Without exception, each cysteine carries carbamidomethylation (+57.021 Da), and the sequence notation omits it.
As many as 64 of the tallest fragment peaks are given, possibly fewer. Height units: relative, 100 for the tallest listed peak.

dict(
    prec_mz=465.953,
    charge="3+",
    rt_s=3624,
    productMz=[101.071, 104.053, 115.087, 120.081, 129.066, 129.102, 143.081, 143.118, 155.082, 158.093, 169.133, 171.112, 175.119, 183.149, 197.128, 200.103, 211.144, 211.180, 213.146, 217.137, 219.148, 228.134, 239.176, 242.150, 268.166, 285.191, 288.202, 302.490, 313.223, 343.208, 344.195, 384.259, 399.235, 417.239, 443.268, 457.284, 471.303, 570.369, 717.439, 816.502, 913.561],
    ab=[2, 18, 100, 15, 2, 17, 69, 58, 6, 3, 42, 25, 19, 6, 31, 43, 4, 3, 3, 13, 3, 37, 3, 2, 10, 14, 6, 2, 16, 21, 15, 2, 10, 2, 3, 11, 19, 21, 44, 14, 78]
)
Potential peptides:
1) AAGLGLPVFVKPAR - 0.99
Elemental formula: C66H110N18O15 | Explained intensity: 86%
Peak identities: int. AG-28 at 101.071, a2 at 115.087, imm(F) at 120.081, int. AG at 129.066, b2 at 143.081, int. GL-28 at 143.118, y1-17 at 158.093, int. PV-28 at 169.133, int. GL at 171.112, y1 at 175.119, int. LP-28 at 183.149, int. PV at 197.128, b3 at 200.103, int. LP at 211.144, int. GLG at 228.134, int. AGL at 242.150, int. GLP at 268.166, y3 at 343.208, int. PVF at 344.195, int. PVFV at 443.268, y8^2 at 457.284, y4 at 471.303, y5 at 570.369, y6 at 717.439, y7 at 816.502, y8 at 913.561

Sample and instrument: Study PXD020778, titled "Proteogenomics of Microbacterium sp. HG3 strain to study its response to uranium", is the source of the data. The sample analysed here came from Microbacterium sp. Conditions of this sample: strain: HG3. The protease here was trypsin. Acquisition was done on Q Exactive HF.